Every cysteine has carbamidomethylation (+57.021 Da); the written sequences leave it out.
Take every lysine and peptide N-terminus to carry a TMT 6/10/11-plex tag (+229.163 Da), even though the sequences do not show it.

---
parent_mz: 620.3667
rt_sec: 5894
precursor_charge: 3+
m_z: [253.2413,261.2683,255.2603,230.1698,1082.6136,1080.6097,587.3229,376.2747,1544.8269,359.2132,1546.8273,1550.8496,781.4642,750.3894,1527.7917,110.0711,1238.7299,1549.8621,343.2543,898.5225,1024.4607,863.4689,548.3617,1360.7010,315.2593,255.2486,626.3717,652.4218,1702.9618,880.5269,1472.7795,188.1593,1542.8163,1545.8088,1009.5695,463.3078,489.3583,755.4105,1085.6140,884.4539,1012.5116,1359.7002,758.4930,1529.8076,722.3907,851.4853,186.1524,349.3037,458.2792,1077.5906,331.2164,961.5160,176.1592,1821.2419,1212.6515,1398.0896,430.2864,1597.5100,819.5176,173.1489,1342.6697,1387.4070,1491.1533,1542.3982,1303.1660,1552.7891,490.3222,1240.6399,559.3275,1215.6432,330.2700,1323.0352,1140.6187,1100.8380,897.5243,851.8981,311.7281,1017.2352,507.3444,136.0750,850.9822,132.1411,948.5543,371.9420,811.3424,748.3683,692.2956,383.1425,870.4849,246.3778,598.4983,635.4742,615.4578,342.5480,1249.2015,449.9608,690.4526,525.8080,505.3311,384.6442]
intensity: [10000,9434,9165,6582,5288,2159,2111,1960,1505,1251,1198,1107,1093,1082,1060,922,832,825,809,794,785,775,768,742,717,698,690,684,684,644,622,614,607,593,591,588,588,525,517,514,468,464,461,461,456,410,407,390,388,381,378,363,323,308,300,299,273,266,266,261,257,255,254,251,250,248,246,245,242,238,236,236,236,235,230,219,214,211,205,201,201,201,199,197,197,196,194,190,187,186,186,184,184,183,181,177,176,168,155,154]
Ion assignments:
136.0750,immonium Y
230.1698,tag ion
315.2593,a1
343.2543,b1
376.2747,y1
463.3078,y2
490.3222,b2
626.3717,y3
755.4105,y4
884.4539,y5
1012.5116,y6
Hits:
  IFKQEEYSK [90%]
Mods: only the fixed ones | Formula: C78[13C]12H142N15[15N]3O23 | Calculated monoisotopic mass: 1858.0809 Da | Explained intensity: 15% | Cleavages seen: 8 of 8 | Observed mass: 1858.078 Da | Residues whose order the peaks leave open: none

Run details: The sample comes from Mytilus galloprovincialis. Conditions of this sample: run type: fraction series; material: gills; mixed conditions: control, solvent control (acetone) and TDCPP 10 µg/L at 7 and 28 days; extract: high pH reversed-phase peptide fraction; fraction: fraction 6. The protease used was trypsin. For these measurements the instrument was LTQ Orbitrap Elite.